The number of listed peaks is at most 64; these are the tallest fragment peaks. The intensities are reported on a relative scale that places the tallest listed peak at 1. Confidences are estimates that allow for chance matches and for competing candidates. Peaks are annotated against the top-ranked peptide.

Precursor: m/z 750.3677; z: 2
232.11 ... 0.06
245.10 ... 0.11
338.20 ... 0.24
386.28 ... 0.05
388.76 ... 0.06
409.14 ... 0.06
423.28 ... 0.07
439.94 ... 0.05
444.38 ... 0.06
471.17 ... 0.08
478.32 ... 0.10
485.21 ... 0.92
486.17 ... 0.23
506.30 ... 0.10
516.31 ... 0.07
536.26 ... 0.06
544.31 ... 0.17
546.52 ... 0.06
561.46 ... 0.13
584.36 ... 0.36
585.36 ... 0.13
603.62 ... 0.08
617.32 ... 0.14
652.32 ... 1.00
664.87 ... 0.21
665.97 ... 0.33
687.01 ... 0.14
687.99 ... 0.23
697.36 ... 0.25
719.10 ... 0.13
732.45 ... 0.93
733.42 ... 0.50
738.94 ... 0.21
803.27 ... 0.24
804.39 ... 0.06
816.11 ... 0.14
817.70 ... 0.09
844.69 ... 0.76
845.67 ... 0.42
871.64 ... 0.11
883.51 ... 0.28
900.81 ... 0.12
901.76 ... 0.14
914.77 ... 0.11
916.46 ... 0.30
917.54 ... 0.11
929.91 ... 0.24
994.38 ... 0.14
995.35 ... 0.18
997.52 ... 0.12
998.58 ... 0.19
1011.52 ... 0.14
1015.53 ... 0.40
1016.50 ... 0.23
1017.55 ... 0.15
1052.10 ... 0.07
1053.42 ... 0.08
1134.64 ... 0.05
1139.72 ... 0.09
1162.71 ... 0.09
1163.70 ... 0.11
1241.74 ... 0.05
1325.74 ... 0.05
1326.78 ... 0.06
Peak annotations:
338.20: y_2
485.21: y_3
584.36: y_4
697.36: y_5
883.51: y_6
1011.52: y_7
506.30: y_7^2+
1139.72: y_8
617.32: b_5
803.27: b_6
916.46: b_7
1015.53: b_8
1162.71: b_9
1325.74: b_10
471.17: b_4-H2O
997.52: b_8-H2O
998.58: b_8-NH3
232.11: a_2
1134.64: a_9
486.17: y_3 iso1
585.36: y_4 iso1
804.39: b_6 iso1
917.54: b_7 iso1
1016.50: b_8 iso1
Peptide candidates:
  [Carbamidomethyl]-DSTQQWLVFYR [45%]
  D[Carbamidomethyl]STQQWLVFYR [25%]
Positional isomers that this scan does not fully resolve.
Observed mass: 1498.721 Da

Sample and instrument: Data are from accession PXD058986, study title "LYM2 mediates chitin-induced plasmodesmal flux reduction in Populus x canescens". Sampled organism(s): Populus tremula x Populus alba. Sample conditions: strain: INRA 717-1B4; material: leaf; extract: chitin bead affinity pull-down, SDS-PAGE gel slice in-gel tryptic digest. Protease for the digest: trypsin. Note that the instrument was LTQ Orbitrap Velos. Fragments were measured at unit resolution, so match them within 0.5 m/z.